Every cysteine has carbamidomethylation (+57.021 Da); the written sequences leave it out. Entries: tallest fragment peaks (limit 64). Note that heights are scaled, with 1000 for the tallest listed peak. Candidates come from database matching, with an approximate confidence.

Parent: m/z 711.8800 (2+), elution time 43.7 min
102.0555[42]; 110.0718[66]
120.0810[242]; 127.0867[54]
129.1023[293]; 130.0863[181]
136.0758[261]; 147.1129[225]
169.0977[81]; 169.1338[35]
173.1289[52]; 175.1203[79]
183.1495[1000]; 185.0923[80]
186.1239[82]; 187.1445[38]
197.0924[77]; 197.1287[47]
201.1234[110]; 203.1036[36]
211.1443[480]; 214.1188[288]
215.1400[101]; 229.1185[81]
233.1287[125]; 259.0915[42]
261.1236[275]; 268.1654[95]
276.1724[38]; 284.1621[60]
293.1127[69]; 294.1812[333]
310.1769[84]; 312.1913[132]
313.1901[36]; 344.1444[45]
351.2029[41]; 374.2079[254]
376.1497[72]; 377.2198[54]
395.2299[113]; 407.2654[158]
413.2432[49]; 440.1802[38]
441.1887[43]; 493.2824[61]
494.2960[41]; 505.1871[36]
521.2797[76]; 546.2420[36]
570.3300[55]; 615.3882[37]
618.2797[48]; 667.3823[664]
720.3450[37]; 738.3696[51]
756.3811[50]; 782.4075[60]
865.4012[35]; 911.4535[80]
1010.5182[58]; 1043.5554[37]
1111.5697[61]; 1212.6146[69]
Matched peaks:
y(1): 147.1129
y(2): 294.1812
y(3): 407.2654
y(4): 570.3300
y(5): 667.3823
y(6): 782.4075
y(7): 911.4535
y(8): 1010.5182
y(9): 1111.5697
y(10): 1212.6146
b(2): 211.1443
b(3): 312.1913
b(4): 413.2432
b(7): 756.3811
y(1)-H2O: 129.1023
y(1)-NH3: 130.0863
y(2)-H2O: 276.1724
b(4)-H2O: 395.2299
b(5)-H2O: 494.2960
b(7)-H2O: 738.3696
a(2): 183.1495
int TV-CO: 173.1289
int TT-H2O: 185.0923
int LT-CO: 187.1445
int LT-H2O: 197.1287
int TV: 201.1234
int TT: 203.1036
int LT: 215.1400
int VE: 229.1185
int PY-CO: 233.1287
int PY: 261.1236
int VED: 344.1444
int PYL: 374.2079
int DPY: 376.1497
int PYLF: 521.2797
immonium E: 102.0555
immonium F: 120.0810
immonium Y: 136.0758
Putative peptide: PLTTVEDPYLFK
Confidence: secure
Theoretical neutral mass: 1421.7442 Da | Order not fixed by the main ion series: P1-L2

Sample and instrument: The analysed material came from Homo sapiens. The sample: material: ejaculated spermatozoa. The data were collected using HCD fragmentation.